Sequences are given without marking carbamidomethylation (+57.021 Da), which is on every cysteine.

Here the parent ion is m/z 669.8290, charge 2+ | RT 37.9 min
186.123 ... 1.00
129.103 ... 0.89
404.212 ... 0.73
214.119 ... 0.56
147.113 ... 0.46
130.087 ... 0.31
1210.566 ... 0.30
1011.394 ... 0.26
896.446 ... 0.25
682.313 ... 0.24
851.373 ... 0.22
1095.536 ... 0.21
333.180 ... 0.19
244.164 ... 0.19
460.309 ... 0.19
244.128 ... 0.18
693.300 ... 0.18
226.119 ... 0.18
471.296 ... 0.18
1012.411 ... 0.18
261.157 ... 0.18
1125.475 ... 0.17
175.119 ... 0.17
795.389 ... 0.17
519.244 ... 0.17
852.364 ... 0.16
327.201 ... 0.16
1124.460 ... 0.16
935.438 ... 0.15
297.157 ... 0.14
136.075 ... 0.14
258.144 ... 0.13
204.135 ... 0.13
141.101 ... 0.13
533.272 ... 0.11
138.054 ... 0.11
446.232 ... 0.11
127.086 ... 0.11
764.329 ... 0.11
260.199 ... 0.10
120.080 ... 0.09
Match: KDAQTLYDAGEK (confidence 0.99)
Mods: none; Formula: C57H91N15O22; Monoisotopic mass: 1337.6463 Da; Precursor mass error: -2.1 ppm; Matched intensity: 49%; Protein's organism: Rattus norvegicus; Measured neutral mass: 1337.643 Da; Residues the ladder does not order: A3-Q4, G10-E11
Explained peaks: 129.10: y1-H2O | 404.21: y4 | 147.11: y1 | 130.09: y1-NH3 | 1210.57: y11 | 896.45: y8 | 682.31: y6 | 1095.54: y10 | 333.18: y3 | 244.13: b2 | 226.12: b2-H2O | 795.39: y7 | 519.24: y5 | 935.44: b8 | 297.16: b3-H2O | 136.08: imm Y | 258.14: y2-H2O
Further peaks fit a co-eluting peptide: NVLCSACSGQGGK, 2+, precursor 669.30. Ions: 204.14: y2 | 214.12: b2 | 261.16: y3 | 327.20: b3 | 533.27: y6 | 693.30: y7 | 851.37: y9

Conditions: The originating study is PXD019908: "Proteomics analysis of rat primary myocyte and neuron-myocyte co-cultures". The sample originates from Rattus norvegicus. The study asks how sympathetic neurons affect cardiomyocyte network dynamics and conduction, using neonatal rat cardiomyocyte monocultures and sympathetic stellate neuron–cardiomyocyte co-cultures. Label-free proteomics compared co-cultures with myocyte monocultures. Only the co-culture runs are in this set. Experimental condition: material: neonatal cardiomyocyte and sympathetic neuron co-culture cells; treatment: co-culture with sympathetic stellate neurons. Digestion protease: trypsin. The instrument used was Q Exactive.